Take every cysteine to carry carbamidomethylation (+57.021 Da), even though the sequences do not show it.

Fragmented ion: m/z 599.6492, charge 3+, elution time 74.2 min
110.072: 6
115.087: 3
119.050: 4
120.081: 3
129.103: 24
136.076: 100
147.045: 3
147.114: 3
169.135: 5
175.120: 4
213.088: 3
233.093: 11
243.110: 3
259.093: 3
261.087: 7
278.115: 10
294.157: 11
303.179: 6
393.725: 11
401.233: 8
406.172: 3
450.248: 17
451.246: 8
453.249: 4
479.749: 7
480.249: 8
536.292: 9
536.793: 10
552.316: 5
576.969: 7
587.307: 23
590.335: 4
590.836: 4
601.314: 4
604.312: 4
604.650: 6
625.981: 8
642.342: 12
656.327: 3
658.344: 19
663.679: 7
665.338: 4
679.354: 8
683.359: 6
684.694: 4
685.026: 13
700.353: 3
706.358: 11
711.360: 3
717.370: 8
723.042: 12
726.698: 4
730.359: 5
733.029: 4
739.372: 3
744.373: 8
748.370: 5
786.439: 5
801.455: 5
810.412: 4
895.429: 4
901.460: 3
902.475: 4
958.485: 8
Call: TTIHVMPDTPEIMLAK, probability 0.90
Chemical formula: C79H133N19O24S2
Monoisotopic mass: 1795.9212 Da
Precursor error: +2.5 ppm
Share of listed intensity explained: 12%
Cleavages seen: 6 of 15
Protein: Nebulin isoform X1 (NEB, A0ABM5F1Q5)
Precursor neutral mass: 1795.926 Da
Residues the ladder does not order: T1-H4, P7-D8, P10-A15
Matched peaks: {"imm(H)": 110.072, "y1-H2O": 129.103, "y1": 147.114, "y7 2+": 401.233, "b4": 453.249, "b5": 552.316, "b6": 683.359, "y7": 801.455, "b8": 895.429}

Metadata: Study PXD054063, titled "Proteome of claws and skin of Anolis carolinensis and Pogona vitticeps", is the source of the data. The study covers Anolis carolinensis and Pogona vitticeps. Experimental condition: material: back skin. Protease for the digest: trypsin. Spectra from Orbitrap Exploris 480, fragmentation method HCD.